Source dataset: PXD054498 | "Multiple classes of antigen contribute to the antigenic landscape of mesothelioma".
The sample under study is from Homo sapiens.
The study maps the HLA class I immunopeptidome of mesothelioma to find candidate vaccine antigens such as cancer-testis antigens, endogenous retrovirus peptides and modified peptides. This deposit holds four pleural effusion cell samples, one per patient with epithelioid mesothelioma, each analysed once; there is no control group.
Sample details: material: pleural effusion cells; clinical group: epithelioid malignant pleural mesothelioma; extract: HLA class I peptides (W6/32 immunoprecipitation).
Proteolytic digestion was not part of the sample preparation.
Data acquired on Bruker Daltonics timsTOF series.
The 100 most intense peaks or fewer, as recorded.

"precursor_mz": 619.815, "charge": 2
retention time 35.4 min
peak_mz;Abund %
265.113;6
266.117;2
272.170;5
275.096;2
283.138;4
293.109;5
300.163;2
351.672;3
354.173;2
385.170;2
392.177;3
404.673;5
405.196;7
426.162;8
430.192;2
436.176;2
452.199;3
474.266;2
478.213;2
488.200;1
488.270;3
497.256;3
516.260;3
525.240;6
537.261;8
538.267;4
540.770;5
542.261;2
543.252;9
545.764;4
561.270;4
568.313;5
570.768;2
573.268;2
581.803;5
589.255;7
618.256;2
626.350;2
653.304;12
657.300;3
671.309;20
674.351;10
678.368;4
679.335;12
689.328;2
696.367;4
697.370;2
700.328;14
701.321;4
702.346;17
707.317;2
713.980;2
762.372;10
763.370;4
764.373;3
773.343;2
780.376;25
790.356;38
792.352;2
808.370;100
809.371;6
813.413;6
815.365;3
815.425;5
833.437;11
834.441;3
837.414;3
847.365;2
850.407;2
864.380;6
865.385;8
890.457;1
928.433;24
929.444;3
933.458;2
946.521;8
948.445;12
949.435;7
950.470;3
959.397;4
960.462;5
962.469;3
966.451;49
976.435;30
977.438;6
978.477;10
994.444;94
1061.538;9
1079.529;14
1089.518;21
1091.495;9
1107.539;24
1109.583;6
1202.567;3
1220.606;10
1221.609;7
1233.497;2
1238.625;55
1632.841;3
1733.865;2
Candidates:
- EYLHQHWIL: secure, 99%
PTMs: none; Bonds covered: 8 of 8; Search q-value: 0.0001; Protein's organism: Homo sapiens; Residues whose order the peaks leave open: none
Peak labels:
m/z 265.113: a2+
m/z 266.117: a2+ isotope
m/z 272.170: int(WI-CO)
m/z 275.096: b2-H2O+
m/z 293.109: b2+
m/z 300.163: int(WI)
m/z 452.199: int(QHW)
m/z 516.260: int(LHQH)
m/z 525.240: b4-H2O+
m/z 542.261: int(YLHQ)
m/z 543.252: b4+
m/z 545.764: b8-NH3++
m/z 568.313: y4+
m/z 589.255: int(HQHW)
m/z 653.304: b5-H2O+
m/z 671.309: b5+
m/z 696.367: y5+
m/z 697.370: y5+ isotope
m/z 780.376: a6+
m/z 790.356: b6-H2O+
m/z 808.370: b6+
m/z 809.371: b6+ isotope
m/z 833.437: y6+
m/z 834.441: y6+ isotope
m/z 946.521: y7+
m/z 966.451: a7+
m/z 976.435: b7-H2O+
m/z 977.438: b7-H2O+ isotope
m/z 994.444: b7+
m/z 1079.529: a8+
m/z 1089.518: b8-H2O+
m/z 1107.539: b8+
m/z 1109.583: y8+
m/z 1238.625: precursor+